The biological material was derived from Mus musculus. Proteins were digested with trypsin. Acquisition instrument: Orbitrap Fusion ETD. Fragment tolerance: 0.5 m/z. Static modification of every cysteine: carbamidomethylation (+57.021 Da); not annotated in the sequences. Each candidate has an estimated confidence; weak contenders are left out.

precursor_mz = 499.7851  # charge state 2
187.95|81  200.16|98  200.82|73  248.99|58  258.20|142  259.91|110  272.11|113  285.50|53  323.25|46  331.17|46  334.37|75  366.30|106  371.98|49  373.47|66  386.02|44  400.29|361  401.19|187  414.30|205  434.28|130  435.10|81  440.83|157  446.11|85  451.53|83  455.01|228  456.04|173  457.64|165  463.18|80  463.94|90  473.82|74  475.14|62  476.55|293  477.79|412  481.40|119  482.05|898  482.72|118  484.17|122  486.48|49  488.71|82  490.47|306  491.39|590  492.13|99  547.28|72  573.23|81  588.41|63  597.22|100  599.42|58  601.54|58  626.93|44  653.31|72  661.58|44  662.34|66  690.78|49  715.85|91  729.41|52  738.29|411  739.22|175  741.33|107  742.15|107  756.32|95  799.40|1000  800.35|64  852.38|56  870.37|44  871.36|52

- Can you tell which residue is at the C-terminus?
  The residue is lysine (K).

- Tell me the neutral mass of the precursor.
  It is 997.556 Da, since (m/z − 1.00728) × 2 gives that value.

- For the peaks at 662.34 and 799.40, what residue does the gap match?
  The gap is 137.06, which matches histidine (H), residue mass 137.06.

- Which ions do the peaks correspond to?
  259.91 [y_2 +IK]; 662.34 [y_6]; 799.40 [y_7 +H]; 400.29 [y_7++]; 200.16 [b_2 +AK]; 852.38 [b_8]; 434.28 [y_4 or b_4-H2O]; 490.47 [parent-H2O++]; 800.35 [y_7 iso1]

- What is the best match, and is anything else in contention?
  AKHDISSIK
How sure: 99%
Not ruled out: none found

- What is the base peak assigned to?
  The m/z 799.40 peak is y_7, meaning the last 7 residues (HDISSIK), charge 1+.

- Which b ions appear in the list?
  b2 and b8.